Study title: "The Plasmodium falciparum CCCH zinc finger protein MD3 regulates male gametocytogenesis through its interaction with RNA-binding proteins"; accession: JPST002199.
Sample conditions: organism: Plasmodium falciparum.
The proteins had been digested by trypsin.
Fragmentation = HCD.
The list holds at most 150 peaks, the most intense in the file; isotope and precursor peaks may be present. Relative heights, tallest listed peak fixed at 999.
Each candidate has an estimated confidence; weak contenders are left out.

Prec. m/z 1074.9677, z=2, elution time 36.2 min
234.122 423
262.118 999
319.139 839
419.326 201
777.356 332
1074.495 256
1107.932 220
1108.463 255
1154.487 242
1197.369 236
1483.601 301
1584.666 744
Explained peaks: 262.118 (b(2)); 319.139 (b(3)); 1584.666 (y(14)); 234.122 (a(2)); 777.356 (y(7)); 1483.601 (y(13)); 1108.463 (y(10))
Top hit: NFGFVTFNNSEDAENAMNK, good, 90%
Chemical formula: C92H133N25O33S | Calculated monoisotopic mass: 2147.9218 Da | Error: -0.5 ppm | Bonds covered: 6 of 18 | Observed mass: 2147.921 Da | Order not fixed by the main ion series: N1-F2, F4-V5, F7-N9, S10-D12, A13-K19